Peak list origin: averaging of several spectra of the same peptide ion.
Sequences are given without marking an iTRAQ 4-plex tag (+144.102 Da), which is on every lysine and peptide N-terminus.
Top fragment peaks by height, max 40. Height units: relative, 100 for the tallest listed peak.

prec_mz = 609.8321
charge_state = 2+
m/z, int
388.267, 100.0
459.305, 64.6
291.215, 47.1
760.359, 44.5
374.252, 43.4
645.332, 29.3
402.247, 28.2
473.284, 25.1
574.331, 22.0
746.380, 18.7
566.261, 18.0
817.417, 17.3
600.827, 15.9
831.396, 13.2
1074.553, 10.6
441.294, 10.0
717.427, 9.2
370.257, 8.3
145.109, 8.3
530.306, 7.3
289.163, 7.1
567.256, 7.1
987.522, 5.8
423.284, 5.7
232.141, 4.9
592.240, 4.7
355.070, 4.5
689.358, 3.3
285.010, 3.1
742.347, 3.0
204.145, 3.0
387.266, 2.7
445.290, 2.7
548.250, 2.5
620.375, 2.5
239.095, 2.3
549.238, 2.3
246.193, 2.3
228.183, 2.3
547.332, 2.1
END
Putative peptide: SGLAGDDAPK - 99%
Modifications: only the fixed ones
Molecular formula: C46[13C]6H87N13[15N]2O18
Stretches of unproven order: none
Interpreted peaks: 145.109 is tag ion, 204.145 is a1, 232.141 is b1, 289.163 is b2, 291.215 is y1, 370.257 is y2-H2O, 374.252 is a3, 388.267 is y2, 402.247 is b3, 441.294 is y3-H2O, 445.290 is a4, 459.305 is y3, 473.284 is b4, 530.306 is b5, 574.331 is y4, 600.827 is precursor-H2O++, 645.332 is b6, 689.358 is y5, 742.347 is b7-H2O, 746.380 is y6, 760.359 is b7, 817.417 is y7, 831.396 is b8, 987.522 is y9

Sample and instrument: This sample is of Plasmodium falciparum origin. Fragmentation: HCD.